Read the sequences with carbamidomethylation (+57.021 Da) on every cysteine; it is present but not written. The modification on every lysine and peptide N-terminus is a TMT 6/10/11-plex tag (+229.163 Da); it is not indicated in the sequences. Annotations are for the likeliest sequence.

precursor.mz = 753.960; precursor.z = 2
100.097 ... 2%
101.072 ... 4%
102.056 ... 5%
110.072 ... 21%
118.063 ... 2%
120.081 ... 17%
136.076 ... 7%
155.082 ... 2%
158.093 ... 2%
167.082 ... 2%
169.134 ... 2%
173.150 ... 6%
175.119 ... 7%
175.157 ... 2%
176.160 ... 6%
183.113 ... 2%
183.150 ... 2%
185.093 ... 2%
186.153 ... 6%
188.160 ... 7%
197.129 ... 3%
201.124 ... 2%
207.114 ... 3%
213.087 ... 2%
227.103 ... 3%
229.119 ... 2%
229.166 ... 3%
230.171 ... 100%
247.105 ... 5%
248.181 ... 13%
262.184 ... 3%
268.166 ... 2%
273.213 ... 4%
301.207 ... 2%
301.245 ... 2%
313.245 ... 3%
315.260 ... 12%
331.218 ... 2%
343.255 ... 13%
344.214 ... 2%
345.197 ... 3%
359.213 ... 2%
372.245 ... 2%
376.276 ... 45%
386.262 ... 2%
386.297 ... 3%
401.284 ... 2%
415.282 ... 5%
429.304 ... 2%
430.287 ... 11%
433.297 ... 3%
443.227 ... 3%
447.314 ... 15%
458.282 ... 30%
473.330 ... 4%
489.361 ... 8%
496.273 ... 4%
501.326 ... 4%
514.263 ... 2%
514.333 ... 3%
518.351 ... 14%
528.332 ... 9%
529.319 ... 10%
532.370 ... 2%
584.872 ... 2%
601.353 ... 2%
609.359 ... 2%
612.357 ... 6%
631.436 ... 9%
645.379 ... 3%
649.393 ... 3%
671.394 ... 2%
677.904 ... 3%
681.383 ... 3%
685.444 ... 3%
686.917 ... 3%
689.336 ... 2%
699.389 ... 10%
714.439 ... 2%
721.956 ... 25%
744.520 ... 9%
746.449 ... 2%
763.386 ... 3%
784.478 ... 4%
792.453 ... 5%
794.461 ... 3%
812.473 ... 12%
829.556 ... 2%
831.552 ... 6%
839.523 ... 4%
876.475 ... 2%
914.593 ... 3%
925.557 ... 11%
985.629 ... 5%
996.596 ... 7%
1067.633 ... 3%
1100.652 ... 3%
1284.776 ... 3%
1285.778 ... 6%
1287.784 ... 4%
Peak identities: 376.276 = y1; 447.314 = y2; 518.351 = y3; 631.436 = y4; 744.520 = y5; 831.552 = y6; 343.255 = b1; 458.282 = b2; 529.319 = b3; 763.386 = b5; 876.475 = b6; 429.304 = y2-H2O; 914.593 = y7-CH4SO; 985.629 = y8-CH4SO; 1100.652 = y9-CH4SO; 612.357 = b4-CH4SO; 699.389 = b5-CH4SO; 812.473 = b6-CH4SO; 925.557 = b7-CH4SO; 996.596 = b8-CH4SO; 1067.633 = b9-CH4SO; 315.260 = a1; 430.287 = a2; 501.326 = a3; 721.956 = parent-CH4SO++; 230.171 = intact tag
Candidates:
1. LDAM[Oxidation]SLLAAK	high, 90%
PTMs: oxidation on M4 | Formula: C61[13C]8H121N13[15N]2O19S | Monoisotopic mass: 1505.8893 Da | Intensity explained: 57% | Backbone bonds with an ion: 9 of 9 | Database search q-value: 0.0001 | Protein match: Nebulin-related-anchoring protein (Nrap, Q80XB4) | Protein's organism: Mus musculus | Neutral mass: 1505.905 Da

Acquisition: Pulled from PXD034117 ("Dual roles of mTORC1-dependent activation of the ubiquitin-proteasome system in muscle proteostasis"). The sample is from Mus musculus. Conditions of this sample: material: skeletal muscle. The peptides come from proteins digested with trypsin. Recorded on Q Exactive HF.